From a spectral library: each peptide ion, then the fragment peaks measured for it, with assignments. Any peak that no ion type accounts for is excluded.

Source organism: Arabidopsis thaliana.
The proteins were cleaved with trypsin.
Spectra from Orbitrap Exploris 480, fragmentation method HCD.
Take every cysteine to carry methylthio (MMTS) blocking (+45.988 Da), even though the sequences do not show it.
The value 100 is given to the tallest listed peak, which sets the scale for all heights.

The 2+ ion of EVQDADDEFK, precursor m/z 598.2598
120.081 <7>[F immonium] 129.103 <18>[y1-H2O] 130.087 <13>[y1-NH3] 147.113 <26>[y1] 159.077 <4>[internal DA-CO]
187.072 <5>[internal DA] 201.124 <100>[a2] 211.108 <30>[b2-H2O] 216.099 <3>[internal QD-CO] 227.067 <8>[internal DE-H2O]
228.135 <10>[internal VQ] 229.119 <13>[b2] 231.062 <3>[internal DD] 244.094 <15>[internal QD] 245.078 <10>[internal DE]
276.171 <4>[y2-H2O] 294.182 <46>[y2] 302.098 <6>[internal DAD] 315.131 <3>[internal QDA] 339.167 <18>[b3-H2O]
360.105 <11>[internal DDE] 405.214 <14>[y3-H2O] 417.126 <6>[internal DADD] 423.225 <15>[y3] 431.142 <5>[internal ADDE]
454.194 <10>[b4-H2O] 475.200 <34>[y8-H2O^2] 520.240 <3>[y4-H2O] 538.252 <29>[y4] 635.270 <3>[y5-H2O]
653.279 <38>[y5] 706.307 <3>[y6-H2O] 724.317 <44>[y6] 821.334 <4>[y7-H2O] 839.344 <82>[y7]
949.392 <14>[y8-H2O] 950.378 <56>[y8-NH3] 967.402 <28>[y8]
Confidence: 99%

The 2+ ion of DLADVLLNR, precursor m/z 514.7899
158.093 <1>[y1-NH3] 175.119 <7>[y1] 187.072 <2>[internal AD] 187.108 <1>[internal DV-CO] 201.124 <100>[a2]
213.160 <1>[internal VL] 215.103 <2>[internal DV] 229.119 <37>[b2] 272.136 <4>[y2-NH3] 282.146 <1>[b3-H2O]
286.141 <4>[internal ADV] 289.163 <5>[y2] 300.156 <6>[b3] 328.187 <2>[internal DVL] 385.220 <2>[y3-NH3]
399.225 <3>[internal LADV] 402.247 <14>[y3] 415.183 <8>[b4] 498.305 <2>[y4-NH3] 614.400 <29>[y5]
712.401 <2>[y6-NH3] 729.427 <39>[y6] 782.452 <2>[y7-H2O] 783.441 <2>[y7-NH3] 800.464 <61>[y7]
Confidence: 99%

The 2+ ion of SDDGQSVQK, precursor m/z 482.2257
129.103 <53>[y1-H2O] 130.087 <27>[y1-NH3] 147.113 <45>[y1] 175.072 <82>[a2] 203.067 <90>[b2]
257.162 <22>[y2-H2O] 258.146 <38>[y2-NH3] 275.172 <40>[y2] 461.273 <36>[y4] 646.354 <73>[y6]
761.383 <100>[y7]
Confidence: 90%

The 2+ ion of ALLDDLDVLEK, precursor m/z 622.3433
129.103 <10>[y1-H2O] 130.087 <5>[y1-NH3] 147.113 <11>[y1] 157.134 <100>[a2] 185.129 <61>[b2]
185.166 <4>[internal VL-CO] 199.181 <8>[internal LL-CO] 201.124 <10>[internal LD-CO] 213.161 <4>[internal VL] 215.140 <4>[internal LE-CO]
227.176 <4>[internal LL] 229.119 <11>[internal LD] 243.135 <4>[internal LE] 258.146 <6>[y2-H2O] 276.156 <9>[y2]
298.214 <4>[b3] 328.188 <3>[internal LDV] 344.146 <16>[internal LDD] 389.241 <24>[y3] 441.272 <3>[internal LDVL]
443.215 <4>[internal DLDV] 457.232 <4>[internal LLDD] 459.173 <14>[internal DDLD] 488.309 <14>[y4] 603.336 <10>[y5]
716.421 <14>[y6] 831.449 <28>[y7] 946.475 <57>[y8] 1059.560 <47>[y9]
Confidence: 99%